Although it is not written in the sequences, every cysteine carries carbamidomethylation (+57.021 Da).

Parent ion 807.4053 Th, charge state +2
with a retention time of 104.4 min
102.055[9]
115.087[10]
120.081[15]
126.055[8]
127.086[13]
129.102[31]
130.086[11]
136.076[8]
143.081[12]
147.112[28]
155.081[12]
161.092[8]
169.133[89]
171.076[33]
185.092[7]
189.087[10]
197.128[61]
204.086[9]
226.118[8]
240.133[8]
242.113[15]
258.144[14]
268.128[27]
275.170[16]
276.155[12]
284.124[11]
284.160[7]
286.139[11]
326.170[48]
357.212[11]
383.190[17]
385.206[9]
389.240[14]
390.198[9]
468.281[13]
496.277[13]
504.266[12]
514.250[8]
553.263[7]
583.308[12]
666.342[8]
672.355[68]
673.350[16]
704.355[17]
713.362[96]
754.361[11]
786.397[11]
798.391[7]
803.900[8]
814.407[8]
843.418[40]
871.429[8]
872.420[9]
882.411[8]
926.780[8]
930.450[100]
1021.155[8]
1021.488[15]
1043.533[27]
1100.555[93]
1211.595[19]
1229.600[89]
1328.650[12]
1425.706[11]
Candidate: TSPVEGLSGNPADLEK, probability 0.99
Molecular formula: C68H112N18O27; Explained intensity: 82%; Protein: Plasma membrane calcium-transporting ATPase 4 (ATP2B4, P23634); Residues: 60-75; Protein's organism: Homo sapiens
Labelled peaks:
imm. E	102.055
y1-H2O	129.102
y1-NH3	130.086
y1	147.112
a2	161.092
internal PV-CO	169.133
b2-H2O	171.076
internal SP	185.092
b2	189.087
internal PV	197.128
a3	258.144
b3-H2O	268.128
y2	276.155
internal PAD	284.124
internal SPV	284.160
b3	286.139
internal PVE	326.170
a4	357.212
internal PVEG	383.190
b4	385.206
y3	389.240
internal PVEGL	496.277
y4	504.266
b5	514.250
b6-H2O	553.263
internal PVEGLS	583.308
b7-H2O	666.342
y6	672.355
y14-H2O++	704.355
y14++	713.362
y7	786.397
precursor-H2O++	798.391
y8	843.418
y9	930.450
b11-H2O	1021.488
y10	1043.533
y11	1100.555
y12-H2O	1211.595
y12	1229.600
y14	1425.706

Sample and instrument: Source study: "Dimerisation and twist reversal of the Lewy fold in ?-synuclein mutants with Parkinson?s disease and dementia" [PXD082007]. organism=Homo sapiens. Conditions of this sample: material: brain; extract: sarkosyl-insoluble fraction; method: label-free LC-MS/MS, Q Exactive Plus. Cleaved with trypsin. For these spectra the fragmentation method was HCD.